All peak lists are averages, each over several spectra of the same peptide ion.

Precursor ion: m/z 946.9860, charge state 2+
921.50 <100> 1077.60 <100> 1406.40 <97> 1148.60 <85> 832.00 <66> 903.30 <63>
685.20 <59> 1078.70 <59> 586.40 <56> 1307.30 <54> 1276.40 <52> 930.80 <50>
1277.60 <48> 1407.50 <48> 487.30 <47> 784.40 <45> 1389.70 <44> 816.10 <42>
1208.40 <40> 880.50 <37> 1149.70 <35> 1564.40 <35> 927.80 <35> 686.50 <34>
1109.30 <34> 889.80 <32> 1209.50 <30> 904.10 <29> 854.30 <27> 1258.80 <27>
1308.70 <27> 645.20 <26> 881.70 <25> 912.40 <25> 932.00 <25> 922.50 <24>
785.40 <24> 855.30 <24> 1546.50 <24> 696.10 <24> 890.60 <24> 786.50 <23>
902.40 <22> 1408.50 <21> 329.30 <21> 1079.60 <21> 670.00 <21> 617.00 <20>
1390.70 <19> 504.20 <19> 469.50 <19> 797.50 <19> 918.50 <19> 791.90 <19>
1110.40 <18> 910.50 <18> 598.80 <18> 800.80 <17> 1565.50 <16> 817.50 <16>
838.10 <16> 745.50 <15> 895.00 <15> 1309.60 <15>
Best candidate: DDMAALQAGVHVVVGTPGR
Est. probability: 0.99
Modified residues: none
Chemical formula: C80H133N25O26S
Share of listed intensity explained: 60%
Backbone bonds with an ion: 11 of 18
Source protein: ATP-dependent RNA helicase eIF4A (tif1, P47943)
Position in protein: 129-147
Peak assignments:
921.50 <100>[y9] 1077.60 <100>[y11] 1406.40 <97>[b14] 1148.60 <85>[y12] 832.00 <66>[y17++] 903.30 <63>[?]
685.20 <59>[y7] 1078.70 <59>[y11 iso1] 586.40 <56>[y6] 1307.30 <54>[b13] 1276.40 <52>[y13] 930.80 <50>[?]
1277.60 <48>[y13 iso1] 1407.50 <48>[b14 iso1] 487.30 <47>[y5] 784.40 <45>[y8] 1389.70 <44>[y14] 816.10 <42>[b8]
1208.40 <40>[b12] 880.50 <37>[?] 1149.70 <35>[y12 iso1] 1564.40 <35>[?] 927.80 <35>[?] 686.50 <34>[?]
1109.30 <34>[b11] 889.80 <32>[y18++] 1209.50 <30>[b12 iso1] 904.10 <29>[?] 854.30 <27>[?] 1258.80 <27>[?]
1308.70 <27>[?] 645.20 <26>[?] 881.70 <25>[?] 912.40 <25>[?] 932.00 <25>[?] 922.50 <24>[y9 iso1]
785.40 <24>[y8 iso1] 855.30 <24>[?] 1546.50 <24>[b16-H2O] 696.10 <24>[?] 890.60 <24>[?] 786.50 <23>[?]
902.40 <22>[?] 1408.50 <21>[?] 329.30 <21>[?] 1079.60 <21>[?] 670.00 <21>[?] 617.00 <20>[b6]
1390.70 <19>[y14 iso1] 504.20 <19>[b5] 469.50 <19>[?] 797.50 <19>[?] 918.50 <19>[?] 791.90 <19>[?]
1110.40 <18>[b11 iso1] 910.50 <18>[?] 598.80 <18>[?] 800.80 <17>[?] 1565.50 <16>[?] 817.50 <16>[?]
838.10 <16>[?] 745.50 <15>[?] 895.00 <15>[?] 1309.60 <15>[?]

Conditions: Derived from Schizosaccharomyces pombe. The method of fragmentation was CID. Fragment m/z values are accurate only to about 0.5.